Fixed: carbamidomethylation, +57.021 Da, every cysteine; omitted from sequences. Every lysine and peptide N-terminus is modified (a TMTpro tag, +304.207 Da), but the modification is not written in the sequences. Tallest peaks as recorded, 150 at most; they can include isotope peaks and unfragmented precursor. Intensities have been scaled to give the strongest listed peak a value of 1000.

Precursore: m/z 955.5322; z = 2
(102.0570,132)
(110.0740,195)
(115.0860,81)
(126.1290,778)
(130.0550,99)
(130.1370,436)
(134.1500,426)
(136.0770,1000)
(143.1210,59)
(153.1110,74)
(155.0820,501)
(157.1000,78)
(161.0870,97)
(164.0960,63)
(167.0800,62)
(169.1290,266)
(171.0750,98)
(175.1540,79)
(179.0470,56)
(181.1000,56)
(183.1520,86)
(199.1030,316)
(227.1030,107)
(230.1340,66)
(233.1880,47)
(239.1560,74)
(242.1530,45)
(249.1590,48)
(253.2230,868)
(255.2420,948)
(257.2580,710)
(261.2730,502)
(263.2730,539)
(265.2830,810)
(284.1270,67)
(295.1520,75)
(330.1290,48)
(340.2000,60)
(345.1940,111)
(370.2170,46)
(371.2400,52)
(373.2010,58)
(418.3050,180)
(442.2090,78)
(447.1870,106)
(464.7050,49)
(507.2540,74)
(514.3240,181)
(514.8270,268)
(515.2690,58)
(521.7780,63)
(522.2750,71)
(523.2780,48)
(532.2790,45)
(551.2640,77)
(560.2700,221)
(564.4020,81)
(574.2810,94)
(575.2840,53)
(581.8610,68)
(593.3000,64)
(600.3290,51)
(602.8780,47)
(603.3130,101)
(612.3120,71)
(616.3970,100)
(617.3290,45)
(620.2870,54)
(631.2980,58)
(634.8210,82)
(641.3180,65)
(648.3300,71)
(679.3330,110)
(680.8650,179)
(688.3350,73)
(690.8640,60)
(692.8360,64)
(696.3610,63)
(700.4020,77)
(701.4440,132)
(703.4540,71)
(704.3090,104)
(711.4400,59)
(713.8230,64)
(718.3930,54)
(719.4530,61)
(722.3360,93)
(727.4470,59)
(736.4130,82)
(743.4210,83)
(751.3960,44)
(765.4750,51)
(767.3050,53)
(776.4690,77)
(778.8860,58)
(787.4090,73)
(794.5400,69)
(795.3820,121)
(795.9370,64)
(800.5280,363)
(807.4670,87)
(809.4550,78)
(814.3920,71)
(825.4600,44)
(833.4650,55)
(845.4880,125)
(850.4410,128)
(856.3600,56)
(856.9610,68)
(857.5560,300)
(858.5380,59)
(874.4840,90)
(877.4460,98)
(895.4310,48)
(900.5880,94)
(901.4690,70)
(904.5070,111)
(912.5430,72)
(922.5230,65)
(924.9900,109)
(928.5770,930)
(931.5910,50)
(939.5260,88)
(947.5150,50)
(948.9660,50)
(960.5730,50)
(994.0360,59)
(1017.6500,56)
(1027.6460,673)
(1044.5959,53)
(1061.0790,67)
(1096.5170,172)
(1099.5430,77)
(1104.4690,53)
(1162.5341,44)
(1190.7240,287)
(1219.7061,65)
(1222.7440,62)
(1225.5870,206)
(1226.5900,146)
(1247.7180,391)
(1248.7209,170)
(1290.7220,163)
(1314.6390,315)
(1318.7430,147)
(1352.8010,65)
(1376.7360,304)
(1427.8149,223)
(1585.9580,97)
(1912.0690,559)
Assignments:
102.0570 Imm-E
126.1290 reporter
130.1370 reporter
134.1500 reporter
136.0770 Imm-Y
284.1270 internal GPE
418.3050 b1
447.1870 internal YGPE
701.4440 b4
800.5280 b5
857.5560 b6
900.5880 a7
928.5770 b7
1027.6460 b8
1190.7240 b9
1247.7180 b10
1248.7209 b10 isotope
Leading candidate: LSPVVGAVYGPELYAA [0.99]
Modified residues: only the fixed ones
Chemical formula: C84[13C]7H141N17[15N]2O25
Precursor mass error: -1.2 ppm
Explained intensity: 28%
Backbone bonds with an ion: 8 of 15
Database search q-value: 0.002
Measured neutral mass: 1909.050 Da
Residues whose order the peaks leave open: S2-V4, P11-A16

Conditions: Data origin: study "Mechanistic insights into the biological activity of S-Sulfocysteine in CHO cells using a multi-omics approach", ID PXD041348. This one is from Cricetulus griseus. Sample details: run type: fraction series; strain: CHO-K1 GS; material: cells; extract: tryptic peptides, high pH reversed-phase fraction; fraction: fraction 3. Protein digestion was performed with trypsin. The data come from timsTOF Pro.